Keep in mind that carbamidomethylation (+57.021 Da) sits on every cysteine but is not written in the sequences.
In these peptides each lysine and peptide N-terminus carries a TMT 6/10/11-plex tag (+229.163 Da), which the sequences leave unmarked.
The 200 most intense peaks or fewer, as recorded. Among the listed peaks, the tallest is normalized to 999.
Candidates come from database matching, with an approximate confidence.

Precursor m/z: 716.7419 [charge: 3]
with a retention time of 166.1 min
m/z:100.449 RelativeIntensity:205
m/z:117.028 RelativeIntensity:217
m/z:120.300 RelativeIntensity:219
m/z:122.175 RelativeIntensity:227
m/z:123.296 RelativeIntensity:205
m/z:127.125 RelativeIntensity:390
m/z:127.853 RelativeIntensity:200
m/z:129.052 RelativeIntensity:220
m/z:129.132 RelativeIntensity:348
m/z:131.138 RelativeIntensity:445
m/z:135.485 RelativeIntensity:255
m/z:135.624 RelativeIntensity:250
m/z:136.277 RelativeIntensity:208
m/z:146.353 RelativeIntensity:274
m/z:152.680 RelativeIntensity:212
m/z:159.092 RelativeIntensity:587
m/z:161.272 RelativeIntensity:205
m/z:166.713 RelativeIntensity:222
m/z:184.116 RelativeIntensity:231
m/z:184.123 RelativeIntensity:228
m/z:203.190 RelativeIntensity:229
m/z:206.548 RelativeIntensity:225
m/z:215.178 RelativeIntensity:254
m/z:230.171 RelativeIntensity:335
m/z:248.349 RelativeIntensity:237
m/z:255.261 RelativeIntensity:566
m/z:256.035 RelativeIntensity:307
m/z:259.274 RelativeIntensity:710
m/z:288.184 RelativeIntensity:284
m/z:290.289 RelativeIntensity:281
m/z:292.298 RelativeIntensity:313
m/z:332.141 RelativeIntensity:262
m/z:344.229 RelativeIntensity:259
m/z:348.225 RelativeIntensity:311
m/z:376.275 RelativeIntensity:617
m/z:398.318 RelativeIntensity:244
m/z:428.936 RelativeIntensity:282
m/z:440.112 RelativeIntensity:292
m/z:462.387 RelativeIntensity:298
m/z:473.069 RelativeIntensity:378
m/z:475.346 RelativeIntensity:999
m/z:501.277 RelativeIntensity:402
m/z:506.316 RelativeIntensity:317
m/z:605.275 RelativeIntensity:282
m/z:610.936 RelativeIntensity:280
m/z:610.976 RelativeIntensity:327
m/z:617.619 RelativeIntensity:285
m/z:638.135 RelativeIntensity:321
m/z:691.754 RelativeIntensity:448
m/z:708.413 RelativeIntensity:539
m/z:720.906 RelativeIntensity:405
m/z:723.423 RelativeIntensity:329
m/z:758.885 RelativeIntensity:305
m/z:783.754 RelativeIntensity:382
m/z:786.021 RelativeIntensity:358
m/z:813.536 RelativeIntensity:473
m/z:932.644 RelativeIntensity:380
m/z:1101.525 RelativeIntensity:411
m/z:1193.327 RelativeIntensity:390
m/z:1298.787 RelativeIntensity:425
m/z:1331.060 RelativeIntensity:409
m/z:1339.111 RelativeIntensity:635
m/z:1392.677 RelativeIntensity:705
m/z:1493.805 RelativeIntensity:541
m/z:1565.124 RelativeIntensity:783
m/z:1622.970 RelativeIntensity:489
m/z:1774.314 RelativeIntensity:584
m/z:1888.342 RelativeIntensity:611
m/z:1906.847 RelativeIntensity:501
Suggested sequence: YLTTPTNEWGPALVK, probability 0.90
Elemental formula: C95[13C]8H160N20[15N]2O27
Calculated monoisotopic mass: 2147.2032 Da
Precursor mass error: +0.3 ppm
From protein: Transporter (MGAL_10B083936, A0A8B6D558)
Position in protein: 620-634
Residues whose order the peaks leave open: Y1-L2, P5-W9, G10-L13
Assigned peaks:
* 127.13 = tag reporter
* 129.13 = tag reporter
* 131.14 = tag reporter
* 159.09 = imm W
* 230.17 = tag ion
* 376.28 = y1
* 475.35 = y2
* 506.32 = b2
* 708.41 = b4
* 720.91 = y11²⁺
* 813.54 = y6

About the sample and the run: The sample under study is from Mytilus galloprovincialis. Sample conditions: run type: fraction series; material: gills; mixed conditions: control, solvent control (acetone) and TDCPP 10 µg/L at 7 and 28 days; extract: high pH reversed-phase peptide fraction; fraction: fraction 6. Proteins were cut into peptides with trypsin. Source instrument: LTQ Orbitrap Elite.